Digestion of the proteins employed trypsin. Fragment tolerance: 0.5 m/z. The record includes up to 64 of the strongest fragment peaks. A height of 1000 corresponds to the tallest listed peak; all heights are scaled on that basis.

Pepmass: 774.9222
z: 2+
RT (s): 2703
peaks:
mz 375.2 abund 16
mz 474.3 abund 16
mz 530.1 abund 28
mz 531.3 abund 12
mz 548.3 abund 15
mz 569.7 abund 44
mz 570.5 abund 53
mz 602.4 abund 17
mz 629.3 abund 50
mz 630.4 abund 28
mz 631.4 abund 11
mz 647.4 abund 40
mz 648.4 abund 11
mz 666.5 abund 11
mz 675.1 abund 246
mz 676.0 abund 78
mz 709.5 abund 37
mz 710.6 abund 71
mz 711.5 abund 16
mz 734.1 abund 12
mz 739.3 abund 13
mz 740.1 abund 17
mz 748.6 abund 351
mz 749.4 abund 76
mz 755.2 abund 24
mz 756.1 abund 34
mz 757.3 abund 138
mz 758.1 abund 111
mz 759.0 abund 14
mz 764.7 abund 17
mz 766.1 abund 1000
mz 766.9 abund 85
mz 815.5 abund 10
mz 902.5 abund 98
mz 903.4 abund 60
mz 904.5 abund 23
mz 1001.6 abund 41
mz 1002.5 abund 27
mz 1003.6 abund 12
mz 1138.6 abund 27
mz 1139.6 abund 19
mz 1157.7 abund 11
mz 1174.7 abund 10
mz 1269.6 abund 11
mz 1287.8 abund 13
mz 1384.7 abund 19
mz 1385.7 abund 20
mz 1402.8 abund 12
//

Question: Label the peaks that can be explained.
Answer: 530.1 -> b5-H2O+, 531.3 -> b5-H2O+ M+1, 569.7 -> y10++, 629.3 -> b6-H2O+, 647.4 -> b6+, 648.4 -> b6+ M+1, 675.1 -> y12++, 710.6 -> y13++, 766.1 -> p-H2O++, 902.5 -> y8+, 903.4 -> y8+ M+1, 1001.6 -> y9+, 1002.5 -> y9+ M+1, 1138.6 -> y10+, 1139.6 -> y10+ M+1, 1385.7 -> b13-NH3+

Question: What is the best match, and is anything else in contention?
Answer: EAPIHVSNVQVLDK
Reliability: very strong, 99%
Other contenders: -

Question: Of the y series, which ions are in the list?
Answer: y8, y9, y10, y12 and y13.

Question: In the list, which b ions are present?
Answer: b6.